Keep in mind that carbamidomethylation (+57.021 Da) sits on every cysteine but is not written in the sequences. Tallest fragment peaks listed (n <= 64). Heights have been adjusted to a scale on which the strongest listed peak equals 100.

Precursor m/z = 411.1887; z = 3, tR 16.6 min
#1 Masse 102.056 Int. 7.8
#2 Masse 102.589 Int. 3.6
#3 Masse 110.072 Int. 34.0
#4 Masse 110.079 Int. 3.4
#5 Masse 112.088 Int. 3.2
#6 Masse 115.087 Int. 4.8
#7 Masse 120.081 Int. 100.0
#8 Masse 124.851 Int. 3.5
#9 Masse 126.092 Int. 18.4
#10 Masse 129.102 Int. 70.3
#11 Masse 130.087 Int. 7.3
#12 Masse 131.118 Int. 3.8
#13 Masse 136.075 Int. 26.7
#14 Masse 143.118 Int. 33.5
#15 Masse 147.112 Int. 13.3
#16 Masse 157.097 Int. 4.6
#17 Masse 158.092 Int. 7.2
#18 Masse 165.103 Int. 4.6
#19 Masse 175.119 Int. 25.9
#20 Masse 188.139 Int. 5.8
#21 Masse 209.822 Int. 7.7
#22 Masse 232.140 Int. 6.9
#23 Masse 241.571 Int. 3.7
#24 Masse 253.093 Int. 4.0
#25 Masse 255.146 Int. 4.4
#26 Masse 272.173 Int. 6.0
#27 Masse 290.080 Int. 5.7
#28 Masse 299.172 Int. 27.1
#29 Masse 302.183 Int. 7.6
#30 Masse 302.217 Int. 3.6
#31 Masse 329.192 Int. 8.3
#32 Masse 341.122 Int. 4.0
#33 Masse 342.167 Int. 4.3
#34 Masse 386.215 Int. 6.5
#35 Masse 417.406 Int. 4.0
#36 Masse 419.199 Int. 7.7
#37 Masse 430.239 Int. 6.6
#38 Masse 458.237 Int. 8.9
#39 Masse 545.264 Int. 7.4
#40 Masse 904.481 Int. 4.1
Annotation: y1+ at 175.119; y2+ at 232.140; y3+ at 329.192; y4+ at 430.239; y5+ at 545.264; y1-NH3+ at 158.092; Imm-E at 102.056; Imm-H at 110.072; Imm-R-NH3 at 112.088; Imm-F at 120.081
Best match: FCELHDTPGR (99%)
Modifications: only the fixed ones | Elemental formula: C52H78N16O17S | Theoretical neutral mass: 1230.5452 Da | Error: -0.7 ppm | Share of listed intensity explained: 40% | Backbone bonds with an ion: 5 of 9 | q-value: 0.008 | Source protein: Biotin carboxylase (ACC2, B7GEB5) | Location: 2119-2128 | Taxon: Phaeodactylum tricornutum | Order not shown by the fragments: F1-H5

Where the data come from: The material is from Phaeodactylum tricornutum. Recorded for this sample: strain: Pt1 CCMP2561; material: cells; time: 7 days. Digestion of the proteins employed trypsin. The peptide ions were fragmented by HCD; the mass spectrometer was Q Exactive HF.